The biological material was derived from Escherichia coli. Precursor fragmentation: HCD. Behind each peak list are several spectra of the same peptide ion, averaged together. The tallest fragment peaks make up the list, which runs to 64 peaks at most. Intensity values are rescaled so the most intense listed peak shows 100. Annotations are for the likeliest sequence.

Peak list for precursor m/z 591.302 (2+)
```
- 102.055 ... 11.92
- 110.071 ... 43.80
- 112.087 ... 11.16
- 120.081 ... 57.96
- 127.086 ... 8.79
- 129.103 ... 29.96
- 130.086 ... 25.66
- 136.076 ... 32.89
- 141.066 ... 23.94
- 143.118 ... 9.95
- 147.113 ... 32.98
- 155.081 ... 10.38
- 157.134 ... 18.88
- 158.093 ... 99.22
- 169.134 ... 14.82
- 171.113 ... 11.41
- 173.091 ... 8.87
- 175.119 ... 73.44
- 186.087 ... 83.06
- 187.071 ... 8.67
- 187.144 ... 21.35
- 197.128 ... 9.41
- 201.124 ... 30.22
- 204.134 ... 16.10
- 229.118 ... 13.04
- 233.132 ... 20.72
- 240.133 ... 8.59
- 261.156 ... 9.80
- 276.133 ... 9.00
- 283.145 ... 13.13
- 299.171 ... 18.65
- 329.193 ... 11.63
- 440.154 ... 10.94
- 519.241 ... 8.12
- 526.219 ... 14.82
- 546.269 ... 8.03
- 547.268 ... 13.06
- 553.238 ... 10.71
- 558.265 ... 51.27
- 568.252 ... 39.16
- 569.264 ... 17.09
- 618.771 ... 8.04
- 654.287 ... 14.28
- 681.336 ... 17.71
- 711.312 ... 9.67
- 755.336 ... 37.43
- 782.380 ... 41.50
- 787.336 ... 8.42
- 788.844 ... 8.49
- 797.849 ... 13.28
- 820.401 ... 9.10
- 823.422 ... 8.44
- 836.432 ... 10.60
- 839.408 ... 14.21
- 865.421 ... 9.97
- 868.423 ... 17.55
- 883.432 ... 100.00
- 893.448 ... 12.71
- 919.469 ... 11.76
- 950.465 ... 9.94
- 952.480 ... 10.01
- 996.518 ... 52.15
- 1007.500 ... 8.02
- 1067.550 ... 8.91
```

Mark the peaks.
158.09 a2, 186.09 b2, 299.17 b3, 568.25 y6, 569.26 y6+i, 681.34 y7, 782.38 y8, 865.42 y9-H2O, 883.43 y9, 996.52 y10, 1067.55 y11

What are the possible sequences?
NALTTLPMGGGK and a sodium ion in place of a proton (+21.982 Da), position not fixed by the fragments, confident, 99%

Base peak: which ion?
m/z: 883.432 | Ion: y9 | Description: the last 9 residues (TTLPMGGGK), charge 1+

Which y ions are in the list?
y6, y7, y8, y9, y10 and y11.

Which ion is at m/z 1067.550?
m/z 1067.550: y11, the last 11 residues (ALTTLPMGGGK), charge 1+.